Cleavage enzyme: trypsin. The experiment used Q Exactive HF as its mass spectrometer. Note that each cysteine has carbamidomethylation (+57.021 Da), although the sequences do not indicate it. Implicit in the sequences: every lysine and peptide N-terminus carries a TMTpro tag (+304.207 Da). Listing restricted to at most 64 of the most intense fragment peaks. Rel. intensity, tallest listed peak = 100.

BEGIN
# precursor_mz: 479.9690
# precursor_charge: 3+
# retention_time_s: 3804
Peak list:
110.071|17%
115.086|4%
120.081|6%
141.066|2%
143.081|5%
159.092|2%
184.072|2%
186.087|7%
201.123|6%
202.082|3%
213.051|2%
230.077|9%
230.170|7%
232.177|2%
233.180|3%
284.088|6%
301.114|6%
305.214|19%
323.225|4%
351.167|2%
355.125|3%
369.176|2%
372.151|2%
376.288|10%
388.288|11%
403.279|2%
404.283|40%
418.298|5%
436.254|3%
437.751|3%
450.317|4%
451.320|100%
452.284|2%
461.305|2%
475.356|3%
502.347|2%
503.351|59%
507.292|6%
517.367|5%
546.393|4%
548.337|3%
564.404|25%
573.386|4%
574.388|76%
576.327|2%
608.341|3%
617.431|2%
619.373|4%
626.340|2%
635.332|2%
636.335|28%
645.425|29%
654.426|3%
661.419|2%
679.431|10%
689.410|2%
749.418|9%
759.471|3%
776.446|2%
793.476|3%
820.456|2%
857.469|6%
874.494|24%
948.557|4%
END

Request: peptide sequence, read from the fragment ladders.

Charge 3+ and m/z 479.9690 put the neutral mass of the precursor at 1436.885 Da.

We read the y series from the C-terminus, starting from water plus a proton (19.018):
y1 451.320: +432.302 = K(+304.21)
y2 564.404: +113.084 = L/I
y3 679.431: +115.027 = D
y4 793.476: +114.045 = N
Last y -> MH+ (whole peptide): 644.42 = a gap (residues unknown)

b fragments, read from the N-terminus, starting with one proton (1.007):
b1 404.283: +403.276 = V with the terminal +304.21
b2 503.351: +99.068 = V
b3 574.388: +71.037 = A
b4 645.425: +71.037 = A
b5 759.471: +114.046 = N
b6 874.494: +115.023 = D
From the final b ion to the whole peptide (MH+ minus water): 545.39 = possibly K(+304.21) + L/I (order not shown)

This spectrum was matched to VVAANDLK, which has a computed mass of 1436.885 Da. Telling L from I takes more than these masses.

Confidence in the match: confident
Annotated peaks:
- int(AA-CO), 115.086
- int(AA), 143.081
- int(AN), 186.087
- int(ND-CO), 202.082
- int(ND), 230.077
- int(AND), 301.114
- tag ion, 305.214
- int(AAND), 372.151
- a1, 376.288
- b1, 404.283
- y1, 451.320
- a2, 475.356
- b2, 503.351
- a3, 546.393
- y2, 564.404
- b3, 574.388
- a4, 617.431
- b4, 645.425
- y3-H2O, 661.419
- y3, 679.431
- b5, 759.471
- y4-NH3, 776.446
- y4, 793.476
- b6-NH3, 857.469
- b6, 874.494